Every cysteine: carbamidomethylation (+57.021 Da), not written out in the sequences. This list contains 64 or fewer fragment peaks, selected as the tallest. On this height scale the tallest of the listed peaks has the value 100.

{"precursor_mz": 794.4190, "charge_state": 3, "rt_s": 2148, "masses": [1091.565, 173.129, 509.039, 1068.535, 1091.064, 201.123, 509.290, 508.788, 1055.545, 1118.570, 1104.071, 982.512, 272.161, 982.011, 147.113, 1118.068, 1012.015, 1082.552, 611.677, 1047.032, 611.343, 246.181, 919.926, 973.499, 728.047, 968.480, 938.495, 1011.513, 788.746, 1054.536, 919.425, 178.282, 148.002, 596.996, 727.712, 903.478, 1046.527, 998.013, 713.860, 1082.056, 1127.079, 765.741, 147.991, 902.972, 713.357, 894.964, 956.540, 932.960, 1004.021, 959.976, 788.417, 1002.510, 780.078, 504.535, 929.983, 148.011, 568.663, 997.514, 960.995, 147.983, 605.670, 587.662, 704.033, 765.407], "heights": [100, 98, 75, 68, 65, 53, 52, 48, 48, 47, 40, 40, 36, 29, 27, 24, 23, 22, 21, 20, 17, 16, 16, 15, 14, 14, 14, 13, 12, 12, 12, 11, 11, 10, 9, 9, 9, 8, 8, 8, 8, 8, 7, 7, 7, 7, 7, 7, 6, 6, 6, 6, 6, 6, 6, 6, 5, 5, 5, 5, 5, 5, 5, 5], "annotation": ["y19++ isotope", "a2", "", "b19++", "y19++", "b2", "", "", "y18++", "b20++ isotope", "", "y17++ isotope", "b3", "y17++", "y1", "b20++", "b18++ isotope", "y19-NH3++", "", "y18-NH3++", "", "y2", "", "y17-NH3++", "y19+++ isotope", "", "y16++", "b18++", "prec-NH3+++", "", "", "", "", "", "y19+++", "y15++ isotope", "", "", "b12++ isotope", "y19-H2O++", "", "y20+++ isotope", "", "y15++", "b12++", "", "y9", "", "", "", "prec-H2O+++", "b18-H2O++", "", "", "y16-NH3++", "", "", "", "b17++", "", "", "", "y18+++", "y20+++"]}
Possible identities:
1. SLAFSAFTQCRRPLPTSTNVK (confidence 99%)
Modifications: only the fixed ones | Elemental formula: C104H169N31O31S | Calculated monoisotopic mass: 2380.2321 Da | Precursor mass error: +1.3 ppm | Matched intensity: 67% | Bonds covered: 11 of 20 | Protein: Mediator of RNA polymerase II transcription subunit 13 (MED13, Q9UHV7) | Residues: 1713-1733 | Taxon: Homo sapiens | Measured neutral mass: 2380.235 Da

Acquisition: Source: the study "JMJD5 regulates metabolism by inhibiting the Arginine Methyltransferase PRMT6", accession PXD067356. The study covers Homo sapiens and Mus musculus. Recorded for this sample: genotype: JMJD5 wild type. Protein digestion was performed with trypsin. The fragmentation method was HCD, and the measurements were made on Orbitrap Fusion Lumos.